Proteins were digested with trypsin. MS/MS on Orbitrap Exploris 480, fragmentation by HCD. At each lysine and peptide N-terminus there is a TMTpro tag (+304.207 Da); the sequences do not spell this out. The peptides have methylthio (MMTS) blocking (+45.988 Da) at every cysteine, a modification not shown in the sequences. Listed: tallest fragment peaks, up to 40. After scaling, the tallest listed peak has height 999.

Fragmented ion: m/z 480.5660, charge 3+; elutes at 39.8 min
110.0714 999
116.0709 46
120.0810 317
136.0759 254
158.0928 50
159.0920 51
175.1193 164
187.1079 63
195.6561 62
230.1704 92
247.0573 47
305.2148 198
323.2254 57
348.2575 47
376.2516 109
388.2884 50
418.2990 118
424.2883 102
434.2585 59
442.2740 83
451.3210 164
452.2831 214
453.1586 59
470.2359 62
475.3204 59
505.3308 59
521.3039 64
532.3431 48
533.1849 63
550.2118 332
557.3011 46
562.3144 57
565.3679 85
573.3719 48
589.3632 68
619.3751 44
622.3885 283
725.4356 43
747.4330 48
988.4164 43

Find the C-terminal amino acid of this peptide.
The residue is arginine (R).

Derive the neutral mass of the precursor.
1438.676 Da = 3 × (m/z − 1.00728).

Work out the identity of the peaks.
imm. H	110.0714
imm. F	120.0810
y1-NH3	158.0928
y1	175.1193
internal PC	247.0573
tag ion	305.2148
a1	424.2883
b1	452.2831
y3	453.1586
y4-NH3	533.1849
y4	550.2118
b2	565.3679
b3	622.3885
y8	988.4164

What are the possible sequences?
  FLGMHPCER (almost certain, 99%)